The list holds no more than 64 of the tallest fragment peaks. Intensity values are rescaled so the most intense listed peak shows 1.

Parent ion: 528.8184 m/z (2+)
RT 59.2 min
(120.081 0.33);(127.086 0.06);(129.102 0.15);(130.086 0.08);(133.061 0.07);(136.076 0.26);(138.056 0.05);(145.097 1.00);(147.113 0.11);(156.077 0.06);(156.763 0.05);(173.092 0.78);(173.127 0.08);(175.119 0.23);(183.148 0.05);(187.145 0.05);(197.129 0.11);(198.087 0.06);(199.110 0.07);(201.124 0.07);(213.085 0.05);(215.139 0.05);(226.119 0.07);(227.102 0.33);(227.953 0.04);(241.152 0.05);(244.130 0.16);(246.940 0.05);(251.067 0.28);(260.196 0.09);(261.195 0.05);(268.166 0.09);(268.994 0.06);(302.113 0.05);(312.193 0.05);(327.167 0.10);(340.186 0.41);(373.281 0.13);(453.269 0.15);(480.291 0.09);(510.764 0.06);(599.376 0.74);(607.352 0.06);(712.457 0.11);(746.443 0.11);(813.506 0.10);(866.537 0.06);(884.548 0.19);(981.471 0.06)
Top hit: TAATIPEILK (99%)
Chemical formula: C48H85N11O15; Monoisotopic mass: 1055.6227 Da; Backbone bonds with an ion: 7 of 9; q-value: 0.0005; Protein match: Arylsulfatase (GCM10007049_00420, A0A918PJ17); Position in protein: 163-172; Protein's organism: Echinicola pacifica; Order not shown by the fragments: T1-A2, P6-E7
Ions assigned:
(120.081 0.33) unassigned;(127.086 0.06) unassigned;(129.102 0.15) y1-H2O;(130.086 0.08) y1-NH3;(133.061 0.07) unassigned;(136.076 0.26) unassigned;(138.056 0.05) unassigned;(145.097 1.00) a2;(147.113 0.11) y1;(156.077 0.06) unassigned;(156.763 0.05) unassigned;(173.092 0.78) b2;(173.127 0.08) unassigned;(175.119 0.23) unassigned;(183.148 0.05) unassigned;(187.145 0.05) int(TI-CO);(197.129 0.11) int(TI-H2O);(198.087 0.06) unassigned;(199.110 0.07) unassigned;(201.124 0.07) unassigned;(213.085 0.05) unassigned;(215.139 0.05) int(TI);(226.119 0.07) b3-H2O;(227.102 0.33) int(PE);(227.953 0.04) unassigned;(241.152 0.05) unassigned;(244.130 0.16) b3;(246.940 0.05) unassigned;(251.067 0.28) unassigned;(260.196 0.09) y2;(261.195 0.05) unassigned;(268.166 0.09) unassigned;(268.994 0.06) unassigned;(302.113 0.05) unassigned;(312.193 0.05) int(TIP);(327.167 0.10) b4-H2O;(340.186 0.41) int(IPE);(373.281 0.13) y3;(453.269 0.15) int(IPEI);(480.291 0.09) unassigned;(510.764 0.06) unassigned;(599.376 0.74) y5;(607.352 0.06) unassigned;(712.457 0.11) y6;(746.443 0.11) unassigned;(813.506 0.10) y7;(866.537 0.06) y8-H2O;(884.548 0.19) y8;(981.471 0.06) unassigned

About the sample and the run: Protease used: trypsin.